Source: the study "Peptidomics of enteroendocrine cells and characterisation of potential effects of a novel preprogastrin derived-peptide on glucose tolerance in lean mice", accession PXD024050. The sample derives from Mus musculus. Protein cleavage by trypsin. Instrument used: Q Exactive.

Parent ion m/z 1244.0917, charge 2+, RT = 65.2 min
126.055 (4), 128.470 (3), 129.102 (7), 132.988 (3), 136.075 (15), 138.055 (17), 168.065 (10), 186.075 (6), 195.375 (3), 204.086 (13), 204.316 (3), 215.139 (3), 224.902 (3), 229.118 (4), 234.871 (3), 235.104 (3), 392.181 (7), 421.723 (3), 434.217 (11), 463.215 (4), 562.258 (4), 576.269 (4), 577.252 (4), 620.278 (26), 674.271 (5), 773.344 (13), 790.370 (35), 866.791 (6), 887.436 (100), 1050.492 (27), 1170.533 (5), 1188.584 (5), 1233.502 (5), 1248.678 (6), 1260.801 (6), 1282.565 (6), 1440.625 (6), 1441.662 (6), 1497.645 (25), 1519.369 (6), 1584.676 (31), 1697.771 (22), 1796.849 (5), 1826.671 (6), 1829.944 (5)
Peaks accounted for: y3 = 434.217; y5 = 620.278; y8 = 887.436; y9 = 1050.492; y11 = 1282.565; y13 = 1440.625; y14 = 1497.645; y15 = 1584.676; y17 = 1796.849; b2 = 229.118; b3 = 392.181; b4 = 463.215; b5 = 577.252; b7 = 790.370; b16 = 1697.771; b6-NH3 = 674.271; b7-NH3 = 773.344; internal YA = 235.104; imm Y = 136.075
Best match: DLYANNVLSGGTTMYPGIADRMQ
Probability correct: 0.99
Mods: none | Elemental formula: C106H167N29O36S2 | Precursor error: +4.8 ppm | Matched intensity: 71% | Precursor neutral mass: 2486.169 Da | Cleavage: one end was not made by the enzyme